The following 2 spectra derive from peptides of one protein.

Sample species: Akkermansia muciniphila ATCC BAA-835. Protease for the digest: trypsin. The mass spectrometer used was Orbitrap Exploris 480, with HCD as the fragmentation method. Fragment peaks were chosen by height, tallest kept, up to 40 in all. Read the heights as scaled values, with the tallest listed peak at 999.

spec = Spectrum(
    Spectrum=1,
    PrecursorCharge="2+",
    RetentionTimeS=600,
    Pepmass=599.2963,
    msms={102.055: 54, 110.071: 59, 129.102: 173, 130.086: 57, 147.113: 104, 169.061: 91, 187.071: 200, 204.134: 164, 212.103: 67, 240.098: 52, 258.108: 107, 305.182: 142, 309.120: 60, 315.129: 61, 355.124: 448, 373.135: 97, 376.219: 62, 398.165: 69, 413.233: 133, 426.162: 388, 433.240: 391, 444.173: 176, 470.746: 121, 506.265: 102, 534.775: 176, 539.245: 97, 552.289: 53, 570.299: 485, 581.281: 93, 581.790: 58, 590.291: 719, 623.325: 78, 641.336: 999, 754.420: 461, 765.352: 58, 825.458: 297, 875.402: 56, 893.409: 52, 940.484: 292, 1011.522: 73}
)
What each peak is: 147.113 = y1, 204.134 = y2, 305.182 = y3, 376.219 = y4, 433.240 = y5, 570.299 = y6, 641.336 = y7, 754.420 = y8, 825.458 = y9, 413.233 = y9^2+, 940.484 = y10, 470.746 = y10^2+, 1011.522 = y11, 506.265 = y11^2+, 534.775 = y12^2+, 187.071 = b2, 258.108 = b3, 373.135 = b4, 444.173 = b5, 765.352 = b8, 893.409 = b10, 129.102 = y1-H2O, 130.086 = y1-NH3, 552.289 = y6-H2O, 623.325 = y7-H2O, 169.061 = b2-H2O, 240.098 = b3-H2O, 355.124 = b4-H2O, 426.162 = b5-H2O, 539.245 = b6-H2O, 875.402 = b10-H2O, 102.055 = a1, 590.291 = precursor-H2O^2+, 315.129 = internal GADA, 110.071 = imm H
Likeliest peptide: EGADAIAHGATGK 99%

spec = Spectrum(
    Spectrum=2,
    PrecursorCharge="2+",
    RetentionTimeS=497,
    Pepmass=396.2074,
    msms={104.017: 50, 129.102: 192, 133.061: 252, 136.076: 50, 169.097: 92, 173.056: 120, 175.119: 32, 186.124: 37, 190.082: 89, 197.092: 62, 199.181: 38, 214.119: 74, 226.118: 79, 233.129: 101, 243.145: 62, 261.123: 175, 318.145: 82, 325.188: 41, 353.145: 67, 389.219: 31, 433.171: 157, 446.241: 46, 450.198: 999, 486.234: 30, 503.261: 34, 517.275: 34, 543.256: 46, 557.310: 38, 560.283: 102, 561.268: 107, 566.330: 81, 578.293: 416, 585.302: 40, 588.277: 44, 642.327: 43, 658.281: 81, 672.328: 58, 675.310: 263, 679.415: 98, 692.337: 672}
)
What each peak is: 133.061 = y1, 190.082 = y2, 353.145 = y3, 450.198 = y4, 578.293 = y5, 692.337 = y6, 214.119 = b2, 173.056 = y2-NH3, 433.171 = y4-NH3, 561.268 = y5-NH3, 675.310 = y6-NH3, 197.092 = b2-NH3, 325.188 = b3-NH3, 585.302 = b5-NH3, 642.327 = b6-NH3, 186.124 = a2, 233.129 = internal PY-CO, 243.145 = internal NK, 261.123 = internal PY, 318.145 = internal PYG, 389.219 = internal KPY, 446.241 = internal KPYG, 503.261 = internal NKPY, 136.076 = imm Y
Likeliest peptide: VNKPYGN 99%

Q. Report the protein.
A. Argininosuccinate synthase (argG, B2UP27).

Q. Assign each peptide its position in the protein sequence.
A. EGADAIAHGATGK (106-118), VNKPYGN (424-430).

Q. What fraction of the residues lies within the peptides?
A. Of the 430 residues in the protein, the peptides cover 20, or 5%.